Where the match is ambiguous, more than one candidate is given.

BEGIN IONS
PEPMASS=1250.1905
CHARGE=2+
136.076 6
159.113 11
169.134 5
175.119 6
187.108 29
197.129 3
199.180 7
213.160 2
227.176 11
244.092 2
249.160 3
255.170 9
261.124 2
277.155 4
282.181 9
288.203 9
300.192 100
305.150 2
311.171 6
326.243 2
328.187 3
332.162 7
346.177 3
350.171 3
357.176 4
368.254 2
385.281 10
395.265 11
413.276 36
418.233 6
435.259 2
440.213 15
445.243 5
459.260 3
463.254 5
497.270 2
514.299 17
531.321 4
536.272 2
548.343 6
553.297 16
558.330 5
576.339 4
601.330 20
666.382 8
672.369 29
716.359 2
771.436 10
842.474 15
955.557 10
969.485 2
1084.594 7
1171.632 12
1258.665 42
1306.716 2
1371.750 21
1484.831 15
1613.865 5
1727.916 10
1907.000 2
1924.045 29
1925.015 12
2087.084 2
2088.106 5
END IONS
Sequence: SVLLYPVNELISSEIAVASPELR
Reliability: 0.99
Modified residues: none; Formula: C113H187N27O36; Explained intensity: 88%; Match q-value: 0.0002; Organism: Bacillus subtilis; Precursor neutral mass: 2498.366 Da
Peak labels: y1 (175.119) | y2 (288.203) | y4 (514.299) | y5 (601.330) | y6 (672.369) | y7 (771.436) | y8 (842.474) | y9 (955.557) | y10 (1084.594) | y11 (1171.632) | y12 (1258.665) | y13 (1371.750) | y14 (1484.831) | y15 (1613.865) | y16 (1727.916) | y18 (1924.045) | y19 (2087.084) | b2 (187.108) | b3 (300.192) | b4 (413.276) | b5 (576.339) | y4-NH3 (497.270) | y18-NH3 (1907.000) | b3-H2O (282.181) | b4-H2O (395.265) | b5-H2O (558.330) | a2 (159.113) | a4 (385.281) | a5 (548.343) | internal-PV-CO (169.134) | internal-PV (197.129) | internal-LL-CO (199.180) | internal-VL (213.160) | internal-LL (227.176) | internal-NE (244.092) | internal-LY-CO (249.160) | internal-YP (261.124) | internal-LY (277.155) | internal-PVN (311.171) | internal-VLL (326.243) | internal-NEL (357.176) | internal-PVNE (440.213) | internal-PVNEL (553.297) | internal-PVNELI (666.382) | Imm-Y (136.076)

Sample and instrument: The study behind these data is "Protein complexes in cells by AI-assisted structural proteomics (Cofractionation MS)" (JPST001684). The origin of the sample is Bacillus subtilis subsp. subtilis str. 168. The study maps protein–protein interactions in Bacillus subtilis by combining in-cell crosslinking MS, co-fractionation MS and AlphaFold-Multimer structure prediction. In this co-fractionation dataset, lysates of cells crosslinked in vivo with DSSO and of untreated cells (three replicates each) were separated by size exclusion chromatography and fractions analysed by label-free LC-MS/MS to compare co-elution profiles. The sample: strain: 168. Proteins were digested with trypsin. Instrument used: Q Exactive.